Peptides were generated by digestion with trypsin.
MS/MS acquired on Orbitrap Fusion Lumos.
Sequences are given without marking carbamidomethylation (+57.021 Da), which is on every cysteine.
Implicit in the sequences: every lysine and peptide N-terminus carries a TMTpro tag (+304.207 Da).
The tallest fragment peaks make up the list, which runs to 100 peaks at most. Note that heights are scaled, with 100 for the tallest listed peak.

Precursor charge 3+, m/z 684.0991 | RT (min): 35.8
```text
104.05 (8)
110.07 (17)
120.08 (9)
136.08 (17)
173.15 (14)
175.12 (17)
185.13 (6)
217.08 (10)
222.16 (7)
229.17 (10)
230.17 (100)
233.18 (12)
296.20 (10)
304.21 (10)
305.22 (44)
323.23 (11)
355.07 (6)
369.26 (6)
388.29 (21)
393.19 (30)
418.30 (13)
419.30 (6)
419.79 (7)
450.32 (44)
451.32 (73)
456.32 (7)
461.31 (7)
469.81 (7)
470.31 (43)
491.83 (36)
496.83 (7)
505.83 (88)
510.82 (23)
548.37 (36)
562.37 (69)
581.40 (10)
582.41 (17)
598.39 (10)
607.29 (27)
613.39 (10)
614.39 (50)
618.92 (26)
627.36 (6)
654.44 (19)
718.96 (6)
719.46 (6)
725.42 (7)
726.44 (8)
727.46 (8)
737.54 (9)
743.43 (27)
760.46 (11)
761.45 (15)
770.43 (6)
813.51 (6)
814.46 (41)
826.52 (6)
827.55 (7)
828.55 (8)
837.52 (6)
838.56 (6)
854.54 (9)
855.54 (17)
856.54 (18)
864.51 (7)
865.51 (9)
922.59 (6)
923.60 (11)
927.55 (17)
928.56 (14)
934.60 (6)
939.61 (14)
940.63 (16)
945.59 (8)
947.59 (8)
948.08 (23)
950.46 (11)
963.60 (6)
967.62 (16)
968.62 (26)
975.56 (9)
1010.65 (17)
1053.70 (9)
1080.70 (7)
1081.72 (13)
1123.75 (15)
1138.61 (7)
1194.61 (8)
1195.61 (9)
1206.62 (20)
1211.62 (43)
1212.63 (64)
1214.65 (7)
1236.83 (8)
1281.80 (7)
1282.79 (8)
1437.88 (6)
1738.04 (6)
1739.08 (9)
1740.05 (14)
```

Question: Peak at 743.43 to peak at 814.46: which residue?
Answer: The peaks are 71.03 apart, matching alanine (A) with residue mass 71.04.

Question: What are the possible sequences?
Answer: KTTAIIAEYK
Probability correct: 99%
Other possibilities: nothing close

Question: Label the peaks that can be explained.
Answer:
- b4^2, 505.83
- y1, 451.32
- b5^2, 562.37
- y2, 614.39
- cleaved tag, 305.22
- b3^2, 470.31
- y4, 814.46
- y3, 743.43
- b6^2, 618.92
- b7^2, 654.44
- Y immonium, 136.08
- y5, 927.55
- b4, 1010.65
- b5, 1123.75
- b3, 939.61
- b6, 1236.83
- y3-18, 725.42
- b2^2, 419.79
- b3-18^2, 461.31
- b4-18^2, 496.83
- b1^2, 369.26
- b3-17, 922.59
- b8^2, 718.96
- b2, 838.56

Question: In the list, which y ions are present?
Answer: y1, y2, y3, y4 and y5.

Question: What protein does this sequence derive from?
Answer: Isoform 3 of Rab GTPase-activating protein 1-like (Rabgap1l, A6H6A9-3), residues 220 to 229; the same sequence is also encoded elsewhere (other genes: 1).

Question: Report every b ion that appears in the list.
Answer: b1, b2, b3, b4, b5, b6, b7 and b8.

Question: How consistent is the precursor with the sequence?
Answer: The theoretical m/z is 684.0958, which gives an error of +4.8 ppm.